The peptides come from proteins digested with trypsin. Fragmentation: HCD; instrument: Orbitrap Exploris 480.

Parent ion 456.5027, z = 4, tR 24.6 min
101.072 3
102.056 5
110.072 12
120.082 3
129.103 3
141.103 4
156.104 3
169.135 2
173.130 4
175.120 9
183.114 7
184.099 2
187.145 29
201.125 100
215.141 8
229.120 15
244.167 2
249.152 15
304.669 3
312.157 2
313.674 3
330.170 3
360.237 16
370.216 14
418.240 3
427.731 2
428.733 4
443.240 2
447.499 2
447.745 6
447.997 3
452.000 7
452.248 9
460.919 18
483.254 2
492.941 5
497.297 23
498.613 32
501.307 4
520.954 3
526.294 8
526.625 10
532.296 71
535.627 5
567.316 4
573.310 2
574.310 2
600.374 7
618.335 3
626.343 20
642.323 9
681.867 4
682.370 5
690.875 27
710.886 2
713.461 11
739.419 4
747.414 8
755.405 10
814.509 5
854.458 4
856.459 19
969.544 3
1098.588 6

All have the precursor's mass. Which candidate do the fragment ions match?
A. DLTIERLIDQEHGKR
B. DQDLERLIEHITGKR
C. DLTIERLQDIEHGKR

C
b and y ions matched: 13 for A, 3 for B and 18 for C.

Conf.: 0.99
Peak identities:
mz,ion
101.072,imm(Q)
102.056,imm(E)
110.072,imm(H)
175.120,y1
187.145,internal LT-CO
201.125,a2
215.141,internal LT
229.120,b2
249.152,y4(2+)
304.669,y5-H2O(2+)
312.157,b3-H2O
313.674,y5(2+)
330.170,b3
360.237,y3
370.216,y6(2+)
427.731,y7(2+)
452.000,precursor-H2O(4+)
452.248,precursor-NH3(4+)
460.919,y11(3+)
497.297,y4
498.613,y12(3+)
532.296,y13(3+)
626.343,y5
681.867,y11-H2O(2+)
682.370,y11-H2O(2+) isotope
690.875,y11(2+)
739.419,y6
747.414,y12(2+)
854.458,y7
969.544,b8
Probably co-isolated: VTLVSGLPK, charge 2, m/z 457.29; its peaks: y2 244.167, y5 501.307, y6 600.374, y7 713.461, y8 814.509